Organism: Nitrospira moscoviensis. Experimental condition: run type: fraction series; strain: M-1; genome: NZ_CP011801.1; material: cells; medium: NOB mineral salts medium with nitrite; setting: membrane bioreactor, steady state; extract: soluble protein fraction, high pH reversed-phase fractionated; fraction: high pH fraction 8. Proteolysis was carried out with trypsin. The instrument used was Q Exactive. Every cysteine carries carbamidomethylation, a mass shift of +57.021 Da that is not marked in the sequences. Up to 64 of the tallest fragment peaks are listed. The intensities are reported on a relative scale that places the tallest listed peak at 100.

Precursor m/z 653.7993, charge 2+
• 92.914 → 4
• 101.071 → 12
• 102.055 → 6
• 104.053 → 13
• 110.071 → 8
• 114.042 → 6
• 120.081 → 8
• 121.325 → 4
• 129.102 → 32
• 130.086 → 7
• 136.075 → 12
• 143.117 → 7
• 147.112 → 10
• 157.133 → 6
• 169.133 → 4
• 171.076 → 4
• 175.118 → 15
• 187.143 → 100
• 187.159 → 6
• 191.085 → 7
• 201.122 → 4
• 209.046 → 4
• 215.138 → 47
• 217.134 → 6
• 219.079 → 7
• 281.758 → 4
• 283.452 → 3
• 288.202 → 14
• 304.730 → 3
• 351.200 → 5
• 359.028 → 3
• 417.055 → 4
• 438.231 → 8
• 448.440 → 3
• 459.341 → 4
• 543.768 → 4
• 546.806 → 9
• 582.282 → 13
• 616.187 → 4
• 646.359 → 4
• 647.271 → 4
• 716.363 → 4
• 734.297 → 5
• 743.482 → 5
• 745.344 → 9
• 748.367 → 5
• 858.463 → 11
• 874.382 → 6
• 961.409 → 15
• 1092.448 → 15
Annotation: 187.143 [a2]; 215.138 [b2]; 129.102 [y1-H2O]; 1092.448 [y10]; 961.409 [y9]; 104.053 [Imm-M]; 582.282 [y6]; 136.075 [Imm-Y]; 147.112 [y1]; 745.344 [y7]; 438.231 [y4]; 120.081 [Imm-F]; 130.086 [y1-NH3]; 191.085 [int MS-CO]; 219.079 [int MS]; 102.055 [Imm-E]; 874.382 [y8]; 351.200 [y3]
Candidate peptides: {"TLMSEYGSSGFK": 0.99}
Modifications: none
Precursor error: -5.4 ppm
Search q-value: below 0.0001
Protein: DNA-directed RNA polymerase subunit beta' (rpoC, A0A0K2G9J9)
Neutral mass: 1305.584 Da
Stretches of unproven order: T1-L2, G7-S8, G10-F11